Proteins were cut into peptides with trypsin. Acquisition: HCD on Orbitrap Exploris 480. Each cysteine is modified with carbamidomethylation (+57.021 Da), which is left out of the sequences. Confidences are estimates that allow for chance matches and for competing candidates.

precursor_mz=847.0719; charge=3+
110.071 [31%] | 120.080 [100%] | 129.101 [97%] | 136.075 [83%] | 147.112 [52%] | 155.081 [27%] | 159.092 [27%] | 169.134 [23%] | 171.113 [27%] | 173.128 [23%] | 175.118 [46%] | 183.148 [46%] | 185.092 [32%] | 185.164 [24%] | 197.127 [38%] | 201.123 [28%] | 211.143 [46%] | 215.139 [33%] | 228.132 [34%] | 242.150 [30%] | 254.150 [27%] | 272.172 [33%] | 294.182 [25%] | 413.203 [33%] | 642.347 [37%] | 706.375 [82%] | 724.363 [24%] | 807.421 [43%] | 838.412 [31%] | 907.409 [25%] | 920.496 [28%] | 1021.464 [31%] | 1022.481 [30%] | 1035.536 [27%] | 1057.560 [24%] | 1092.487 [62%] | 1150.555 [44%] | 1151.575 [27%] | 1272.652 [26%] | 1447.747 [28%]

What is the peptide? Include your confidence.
{"KYEEDELNAPSLDDLTPESVFK": "very strong, 99%"}

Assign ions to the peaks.
147.112 y1
294.182 y2
197.127 y3(2+)
706.375 y6
807.421 y7
920.496 y8
1035.536 y9
1150.555 y10
1447.747 y13
724.363 y13(2+)
907.409 b7
1021.464 b8
1092.487 b9
129.101 y1-H2O
173.128 int(SL-CO)
185.092 int(PS)
201.123 int(SL)
215.139 int(LT)
228.132 int(LN)
413.203 int(PSLD)
120.080 F immonium
136.075 Y immonium

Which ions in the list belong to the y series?
y1, y2, y3, y6, y7, y8, y9, y10 and y13.